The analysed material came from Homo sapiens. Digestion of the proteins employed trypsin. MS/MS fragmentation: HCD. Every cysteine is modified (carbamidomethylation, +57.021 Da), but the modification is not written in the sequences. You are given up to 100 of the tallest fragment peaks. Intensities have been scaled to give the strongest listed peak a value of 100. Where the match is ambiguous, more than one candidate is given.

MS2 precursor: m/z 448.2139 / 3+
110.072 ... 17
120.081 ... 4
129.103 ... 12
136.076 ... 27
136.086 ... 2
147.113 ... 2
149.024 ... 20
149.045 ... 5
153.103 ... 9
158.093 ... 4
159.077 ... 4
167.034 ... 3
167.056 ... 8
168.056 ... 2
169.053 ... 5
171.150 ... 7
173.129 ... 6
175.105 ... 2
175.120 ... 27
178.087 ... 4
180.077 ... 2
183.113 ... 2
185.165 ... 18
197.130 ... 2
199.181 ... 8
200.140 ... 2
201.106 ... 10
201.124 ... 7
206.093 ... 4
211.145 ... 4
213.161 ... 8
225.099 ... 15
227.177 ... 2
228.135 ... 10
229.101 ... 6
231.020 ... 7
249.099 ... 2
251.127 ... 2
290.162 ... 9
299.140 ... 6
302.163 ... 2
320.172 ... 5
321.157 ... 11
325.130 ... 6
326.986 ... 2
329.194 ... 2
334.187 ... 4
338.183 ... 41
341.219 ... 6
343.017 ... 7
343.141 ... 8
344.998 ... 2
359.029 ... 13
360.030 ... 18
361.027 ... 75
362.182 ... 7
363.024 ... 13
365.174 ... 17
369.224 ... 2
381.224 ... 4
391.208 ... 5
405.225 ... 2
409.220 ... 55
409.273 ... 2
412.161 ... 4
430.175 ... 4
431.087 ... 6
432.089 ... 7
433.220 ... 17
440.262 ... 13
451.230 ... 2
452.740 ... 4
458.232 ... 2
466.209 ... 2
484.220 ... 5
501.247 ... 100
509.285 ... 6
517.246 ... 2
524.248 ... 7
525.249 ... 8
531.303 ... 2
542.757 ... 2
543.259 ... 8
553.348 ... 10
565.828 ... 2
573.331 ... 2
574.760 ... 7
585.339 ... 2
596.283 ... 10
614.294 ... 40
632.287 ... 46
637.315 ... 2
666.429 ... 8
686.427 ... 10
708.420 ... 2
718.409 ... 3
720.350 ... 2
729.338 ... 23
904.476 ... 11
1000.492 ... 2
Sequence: [+42.0106]-YHSLAPMYYR (0.99)
Mods: acetylation on the N-terminus
Matched intensity: 53%
Cleavages seen: 8 of 9
Peak assignments: [(175.12, "y1 +R"), (338.18, "y2 +Y"), (501.25, "y3 +Y"), (251.13, "y3^2"), (632.29, "y4 +M"), (729.34, "y5 +P"), (365.17, "y5^2"), (1000.49, "y8 +SLA"), (343.14, "b2 +[+42.0106]-YH"), (430.18, "b3 +S"), (543.26, "b4 +L"), (614.29, "b5 +A"), (158.09, "y1-NH3"), (320.17, "y2-H2O"), (321.16, "y2-NH3"), (484.22, "y3-NH3"), (325.13, "b2-H2O"), (412.16, "b3-H2O"), (525.25, "b4-H2O"), (596.28, "b5-H2O"), (178.09, "a1"), (173.13, "int. SL-CO"), (183.11, "int. SL-H2O"), (201.11, "int. PM-CO"), (201.12, "int. SL"), (225.10, "int. HS"), (229.10, "int. PM"), (409.22, "int. HSLA"), (110.07, "H immonium"), (136.08, "Y immonium")]